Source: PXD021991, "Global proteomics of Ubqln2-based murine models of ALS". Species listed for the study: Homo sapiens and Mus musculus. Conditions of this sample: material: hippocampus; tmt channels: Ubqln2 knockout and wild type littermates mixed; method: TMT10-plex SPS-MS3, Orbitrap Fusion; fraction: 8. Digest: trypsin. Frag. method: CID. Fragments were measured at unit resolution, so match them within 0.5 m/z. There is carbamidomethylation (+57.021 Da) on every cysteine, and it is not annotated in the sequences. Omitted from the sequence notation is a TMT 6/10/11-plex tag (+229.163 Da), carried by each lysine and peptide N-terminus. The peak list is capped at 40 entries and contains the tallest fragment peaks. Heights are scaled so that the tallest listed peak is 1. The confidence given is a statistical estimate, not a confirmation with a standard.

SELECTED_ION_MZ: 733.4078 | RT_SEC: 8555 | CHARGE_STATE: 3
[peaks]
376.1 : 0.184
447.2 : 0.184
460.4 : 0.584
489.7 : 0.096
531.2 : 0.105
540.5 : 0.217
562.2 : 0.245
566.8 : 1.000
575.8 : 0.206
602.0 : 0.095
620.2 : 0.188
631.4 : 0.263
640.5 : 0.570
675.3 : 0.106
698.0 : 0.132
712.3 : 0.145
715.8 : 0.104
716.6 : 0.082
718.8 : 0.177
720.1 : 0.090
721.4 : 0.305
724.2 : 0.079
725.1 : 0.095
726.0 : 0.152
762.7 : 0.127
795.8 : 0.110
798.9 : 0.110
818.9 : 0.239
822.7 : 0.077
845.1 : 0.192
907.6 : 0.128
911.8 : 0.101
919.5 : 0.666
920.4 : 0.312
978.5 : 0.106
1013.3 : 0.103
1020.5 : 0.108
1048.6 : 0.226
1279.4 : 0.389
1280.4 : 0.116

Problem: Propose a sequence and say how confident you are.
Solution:
1) ALTQTYATAEPFIDAK: 99%

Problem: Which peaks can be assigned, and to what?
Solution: y(1) at 376.1, y(2) at 447.2, y(6)²⁺ at 460.4, b(8)-H2O²⁺ at 531.2, b(8)²⁺ at 540.5, y(3) at 562.2, b(9)-H2O²⁺ at 566.8, b(9)²⁺ at 575.8, b(10)-H2O²⁺ at 631.4, b(10)²⁺ at 640.5, y(4) at 675.3, y(11)-H2O²⁺ at 718.8, b(12)²⁺ at 762.7, b(13)²⁺ at 818.9, b(6) at 907.6, b(15)²⁺ at 911.8, y(6) at 919.5, y(6) M+1 at 920.4, b(7) at 978.5, y(7) at 1048.6, b(10) at 1279.4, b(10) M+1 at 1280.4

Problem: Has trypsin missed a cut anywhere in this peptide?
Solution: No, none.